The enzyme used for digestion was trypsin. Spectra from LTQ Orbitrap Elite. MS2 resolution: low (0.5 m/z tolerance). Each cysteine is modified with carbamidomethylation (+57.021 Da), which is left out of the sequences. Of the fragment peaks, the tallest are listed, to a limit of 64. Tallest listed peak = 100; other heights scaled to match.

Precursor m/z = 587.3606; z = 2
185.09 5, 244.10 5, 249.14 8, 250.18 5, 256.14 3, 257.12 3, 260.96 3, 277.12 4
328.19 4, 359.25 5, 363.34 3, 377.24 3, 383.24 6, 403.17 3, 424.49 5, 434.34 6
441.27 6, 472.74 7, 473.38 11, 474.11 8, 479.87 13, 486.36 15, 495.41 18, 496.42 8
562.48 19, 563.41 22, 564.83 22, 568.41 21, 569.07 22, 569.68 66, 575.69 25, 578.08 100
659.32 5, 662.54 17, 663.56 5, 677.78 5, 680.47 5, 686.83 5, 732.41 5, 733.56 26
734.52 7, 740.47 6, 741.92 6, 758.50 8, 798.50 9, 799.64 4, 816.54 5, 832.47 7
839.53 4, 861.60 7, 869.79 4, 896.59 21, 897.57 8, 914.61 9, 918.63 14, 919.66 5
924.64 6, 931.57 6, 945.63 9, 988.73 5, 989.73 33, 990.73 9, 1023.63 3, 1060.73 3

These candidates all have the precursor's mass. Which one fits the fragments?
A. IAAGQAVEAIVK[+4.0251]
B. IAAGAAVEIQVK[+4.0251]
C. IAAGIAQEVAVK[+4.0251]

IAAGQAVEAIVK[+4.0251], choice A. The number of matched b and y ions is 17 for A, 10 for B and 11 for C.

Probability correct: 99%
Ion assignments: 185.09 [b2]; 256.14 [b3]; 363.34 [y3]; 434.34 [y4]; 441.27 [b5]; 486.36 [y10-H2O^2+]; 495.41 [y10^2+ or b6-NH3]; 563.41 [y5]; 578.08 [parent-H2O^2+]; 662.54 [y6]; 663.56 [y6 isotope]; 733.56 [y7]; 734.52 [y7 isotope]; 740.47 [b8]; 861.60 [y8]; 896.59 [a10]; 918.63 [y9]; 919.66 [y9 isotope]; 924.64 [b10]; 989.73 [y10]; 990.73 [y10 isotope]; 1023.63 [b11]; 1060.73 [y11]